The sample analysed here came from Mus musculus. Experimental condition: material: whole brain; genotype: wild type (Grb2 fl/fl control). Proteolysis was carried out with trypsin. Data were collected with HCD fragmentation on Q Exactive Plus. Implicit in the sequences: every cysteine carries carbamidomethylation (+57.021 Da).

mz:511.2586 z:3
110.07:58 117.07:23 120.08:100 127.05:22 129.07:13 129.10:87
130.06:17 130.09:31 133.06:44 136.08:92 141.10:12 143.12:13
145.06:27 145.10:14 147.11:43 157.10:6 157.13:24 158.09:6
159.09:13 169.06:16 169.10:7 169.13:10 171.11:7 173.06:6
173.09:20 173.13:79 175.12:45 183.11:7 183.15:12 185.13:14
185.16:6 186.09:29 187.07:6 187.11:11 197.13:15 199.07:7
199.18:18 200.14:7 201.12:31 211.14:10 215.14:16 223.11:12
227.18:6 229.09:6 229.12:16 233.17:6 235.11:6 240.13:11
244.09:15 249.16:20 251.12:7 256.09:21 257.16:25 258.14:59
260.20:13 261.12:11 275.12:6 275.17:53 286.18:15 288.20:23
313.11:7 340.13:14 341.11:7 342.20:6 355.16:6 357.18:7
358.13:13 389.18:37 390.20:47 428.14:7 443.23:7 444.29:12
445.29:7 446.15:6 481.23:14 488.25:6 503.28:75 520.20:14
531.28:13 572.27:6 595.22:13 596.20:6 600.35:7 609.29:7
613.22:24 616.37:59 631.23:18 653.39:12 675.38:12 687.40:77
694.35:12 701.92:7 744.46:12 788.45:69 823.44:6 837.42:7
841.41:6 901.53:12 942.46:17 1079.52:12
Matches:
1) GSEGDGQITAILDQK	confident, 99%
Modifications: none | Elemental formula: C63H106N18O26 | Backbone bonds with an ion: 10 of 14 | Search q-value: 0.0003 | Protein match: Protein RUFY3 (Rufy3, Q9D394) | Protein positions: 250-264 | Organism: Mus musculus | Precursor neutral mass: 1530.754 Da | Order not shown by the fragments: G1-S2, E3-D5, G6-Q7
Marked peaks: 117.07 [a(2)] | 127.05 [b(2)-18] | 129.10 [y(1)-18] | 130.09 [y(1)-17] | 145.06 [b(2)] | 147.11 [y(1)] | 256.09 [b(3)-18] | 257.16 [y(2)-18] | 258.14 [y(2)-17] | 275.17 [y(2)] | 286.18 [int ITA] | 313.11 [b(4)-18] | 342.20 [int ILD] | 357.18 [int LDQ] | 358.13 [int GDGQ] | 390.20 [y(3)] | 428.14 [b(5)-18] | 446.15 [b(5)] | 503.28 [y(4)] | 613.22 [b(7)-18] | 616.37 [y(5)] | 631.23 [b(7)] | 687.40 [y(6)] | 694.35 [y(13)^2+] | 788.45 [y(7)] | 901.53 [y(8)]